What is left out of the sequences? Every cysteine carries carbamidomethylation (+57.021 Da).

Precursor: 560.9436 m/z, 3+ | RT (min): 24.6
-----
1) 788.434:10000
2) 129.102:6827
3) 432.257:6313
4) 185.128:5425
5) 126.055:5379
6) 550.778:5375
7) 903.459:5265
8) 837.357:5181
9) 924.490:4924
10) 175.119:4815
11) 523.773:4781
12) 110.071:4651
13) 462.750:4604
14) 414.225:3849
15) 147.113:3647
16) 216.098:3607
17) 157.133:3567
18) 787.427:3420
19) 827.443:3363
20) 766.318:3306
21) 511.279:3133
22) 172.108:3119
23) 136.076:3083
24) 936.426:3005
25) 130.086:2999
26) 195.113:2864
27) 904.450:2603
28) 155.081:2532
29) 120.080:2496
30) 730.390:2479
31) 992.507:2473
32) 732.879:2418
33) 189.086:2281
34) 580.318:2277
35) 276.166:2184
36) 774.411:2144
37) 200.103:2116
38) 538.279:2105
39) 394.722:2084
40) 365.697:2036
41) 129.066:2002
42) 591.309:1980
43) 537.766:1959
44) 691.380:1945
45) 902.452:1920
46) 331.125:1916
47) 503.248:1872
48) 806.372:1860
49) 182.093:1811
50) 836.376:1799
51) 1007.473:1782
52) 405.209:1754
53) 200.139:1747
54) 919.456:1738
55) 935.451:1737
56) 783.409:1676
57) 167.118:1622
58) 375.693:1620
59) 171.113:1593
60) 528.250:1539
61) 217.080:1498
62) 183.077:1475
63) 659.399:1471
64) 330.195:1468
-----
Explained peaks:
ion	m/z
y1-H2O	129.102
y1-NH3	130.086
immonium Y	136.076
y1	147.113
a2	189.086
b2	217.080
y6²⁺	330.195
y3	432.257
y12²⁺	732.879
y7	774.411
y8	903.459
Matches:
  SEYRELEDGGLERK - good, 90%
Modifications: none | Calculated monoisotopic mass: 1679.8115 Da | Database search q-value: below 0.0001 | Source protein: Epoxide hydrolase 1 (Ephx1, Q9D379) | Order taken from the database: S1-E2, Y3-L6, G9-L11, E12-R13

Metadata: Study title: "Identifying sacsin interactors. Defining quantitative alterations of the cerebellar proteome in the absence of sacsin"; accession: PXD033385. The study covers Homo sapiens and Mus musculus. Mouse cerebellum lysed in 8 M urea, in-solution trypsin digestion, label-free nLC-ESI-MS/MS on Orbitrap Exploris 480; sacsin immunoprecipitation eluates from differentiated SH-SY5Y cells analysed on Q Exactive HF. The sample: strain: C57BL/6; material: cerebellum; genotype: wild type; extract: whole tissue lysate (8 M urea); method: Orbitrap Exploris 480. The digest was prepared with trypsin. The fragmentation method was HCD.